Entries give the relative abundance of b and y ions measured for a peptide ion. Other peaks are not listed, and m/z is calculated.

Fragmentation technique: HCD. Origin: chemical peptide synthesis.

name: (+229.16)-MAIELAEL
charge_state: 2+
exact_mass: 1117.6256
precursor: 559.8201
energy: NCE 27
productMz: [132.102, 261.145, 332.182, 545.332, 674.374, 787.459, 858.496, 987.538]
height: [21, 16, 8, 8, 91, 100, 100, 32]
annotation: ["y1", "y2", "y3", "b3", "b4", "b5", "b6", "b7"]

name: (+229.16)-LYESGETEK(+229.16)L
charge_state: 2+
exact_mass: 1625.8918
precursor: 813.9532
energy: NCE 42
productMz: [343.254, 489.360, 506.318, 618.402, 635.360, 719.450, 722.392, 748.406, 779.414, 848.493, 905.514, 908.456, 992.546, 1009.504, 1121.589, 1138.547, 1284.652]
height: [100, 40, 37, 16, 42, 23, 16, 6, 14, 5, 8, 24, 21, 8, 9, 14, 16]
annotation: ["b1", "y2", "b2", "y3", "b3", "y4", "b4", "b9++", "b5", "y5", "y6", "b6", "y7", "b7", "y8", "b8", "y9"]

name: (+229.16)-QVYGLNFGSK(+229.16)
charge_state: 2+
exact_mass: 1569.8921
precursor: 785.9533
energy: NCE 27
productMz: [358.229, 376.276, 457.297, 463.308, 520.329, 620.361, 667.398, 677.382, 781.441, 790.466, 894.525, 904.509, 951.546, 1051.577, 1108.599, 1114.609, 1195.631, 1213.678]
height: [100, 25, 77, 15, 36, 47, 29, 26, 42, 28, 21, 17, 69, 11, 9, 81, 12, 56]
annotation: ["b1", "y1", "b2", "y2", "y3", "b3", "y4", "b4", "y5", "b5", "y6", "b6", "y7", "b7", "b8", "y8", "b9", "y9"]